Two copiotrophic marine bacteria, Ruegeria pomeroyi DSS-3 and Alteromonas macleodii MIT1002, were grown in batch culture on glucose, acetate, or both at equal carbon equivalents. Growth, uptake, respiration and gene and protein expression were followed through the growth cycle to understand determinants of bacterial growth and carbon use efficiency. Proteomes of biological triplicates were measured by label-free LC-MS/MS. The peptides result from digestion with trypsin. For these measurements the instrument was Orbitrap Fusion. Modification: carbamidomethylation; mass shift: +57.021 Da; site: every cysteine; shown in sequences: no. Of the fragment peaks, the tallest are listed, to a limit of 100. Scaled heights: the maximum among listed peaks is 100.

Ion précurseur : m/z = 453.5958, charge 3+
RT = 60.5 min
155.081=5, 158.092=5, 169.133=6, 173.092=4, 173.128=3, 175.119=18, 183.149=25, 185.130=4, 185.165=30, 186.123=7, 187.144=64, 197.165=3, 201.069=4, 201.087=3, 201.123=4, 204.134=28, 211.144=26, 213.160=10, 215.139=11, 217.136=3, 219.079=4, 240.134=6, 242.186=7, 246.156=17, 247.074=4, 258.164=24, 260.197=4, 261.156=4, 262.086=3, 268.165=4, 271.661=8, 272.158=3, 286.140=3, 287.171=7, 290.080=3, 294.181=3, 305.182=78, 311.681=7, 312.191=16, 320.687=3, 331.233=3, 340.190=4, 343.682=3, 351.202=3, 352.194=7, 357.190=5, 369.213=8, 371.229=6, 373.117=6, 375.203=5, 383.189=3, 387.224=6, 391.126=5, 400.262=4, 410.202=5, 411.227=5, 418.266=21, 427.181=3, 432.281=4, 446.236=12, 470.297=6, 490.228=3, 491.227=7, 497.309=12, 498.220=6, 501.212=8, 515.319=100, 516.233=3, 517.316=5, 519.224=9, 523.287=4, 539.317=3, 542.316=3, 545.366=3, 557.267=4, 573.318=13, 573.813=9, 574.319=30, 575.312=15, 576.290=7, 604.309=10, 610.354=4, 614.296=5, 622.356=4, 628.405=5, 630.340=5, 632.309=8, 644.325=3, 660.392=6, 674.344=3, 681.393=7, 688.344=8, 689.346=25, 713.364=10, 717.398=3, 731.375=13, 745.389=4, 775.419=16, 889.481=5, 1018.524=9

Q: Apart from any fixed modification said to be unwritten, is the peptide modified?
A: Nope.

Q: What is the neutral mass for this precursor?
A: The value is 1357.766 Da, the product of (m/z − 1.00728) and 3.

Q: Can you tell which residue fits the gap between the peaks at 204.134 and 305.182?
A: Here the gap is 101.048, a match for threonine (T) with its residue mass of 101.048.

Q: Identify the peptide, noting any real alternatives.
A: VLKECTLPLTGK
Confidence: very high, 99%
Other possibilities: none close

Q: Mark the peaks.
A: 204.134 [y2]; 305.182 [y3]; 418.266 [y4]; 515.319 [y5]; 258.164 [y5(2+)]; 628.405 [y6]; 889.481 [y8]; 1018.524 [y9]; 573.813 [y10(2+)]; 213.160 [b2]; 470.297 [b4]; 731.375 [b6]; 186.123 [y2-H2O]; 287.171 [y3-H2O]; 201.123 [y4-NH3(2+)]; 497.309 [y5-H2O]; 713.364 [b6-H2O]; 357.190 [b6-H2O(2+)]; 185.165 [a2]; 272.158 [LTG internal]; 294.181 [TLP-H2O internal]; 312.191 [TLP internal]; 369.213 [PLTG internal]; 371.229 [LKE internal]; 373.117 [ECT-H2O internal]; 391.126 [ECT internal]; 519.224 [KECT internal]
Probable co-eluting peptide: AAKPLEAVEAEAR [z=3] - 175.119 [y1]; 246.156 [y2]; 446.236 [y4]; 610.354 [b6]; 674.344 [y6]; 681.393 [b7]